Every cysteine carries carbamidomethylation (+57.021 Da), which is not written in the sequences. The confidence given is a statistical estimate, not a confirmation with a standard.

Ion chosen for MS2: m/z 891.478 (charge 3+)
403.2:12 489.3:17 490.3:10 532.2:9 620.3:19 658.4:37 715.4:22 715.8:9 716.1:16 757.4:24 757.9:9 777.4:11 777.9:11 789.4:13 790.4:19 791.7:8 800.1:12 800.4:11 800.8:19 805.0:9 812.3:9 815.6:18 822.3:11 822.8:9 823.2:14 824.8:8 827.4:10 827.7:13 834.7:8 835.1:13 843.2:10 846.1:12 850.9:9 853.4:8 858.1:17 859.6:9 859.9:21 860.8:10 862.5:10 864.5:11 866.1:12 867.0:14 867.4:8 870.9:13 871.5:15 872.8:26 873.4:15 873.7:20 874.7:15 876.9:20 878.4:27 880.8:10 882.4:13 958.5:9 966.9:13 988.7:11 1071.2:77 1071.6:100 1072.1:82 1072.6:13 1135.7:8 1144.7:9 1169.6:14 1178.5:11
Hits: no peptide assigned
Precursor neutral mass: 2671.412 Da

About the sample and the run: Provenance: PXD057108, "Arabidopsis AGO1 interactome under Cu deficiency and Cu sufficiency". Sample source (organism): Arabidopsis thaliana. Seedlings grown 12 days on Cu-sufficient or Cu-deficient plates; TST-AGO1 complexes purified on Strep-Tactin XT; short SDS-PAGE, in-gel trypsin digestion, C18 desalting; nanoLC C18 60 min gradient, Orbitrap Fusion positive DDA Top50 with CID ion-trap MS/MS. Experimental condition: strain: Col-0; material: seedlings; time: 12 days growth; extract: Strep-Tactin affinity purification of TST-AGO1 complexes. Digestion protease: trypsin. The spectra come from Orbitrap Fusion, and fragmentation was by CID. Fragment m/z values are accurate only to about 0.5.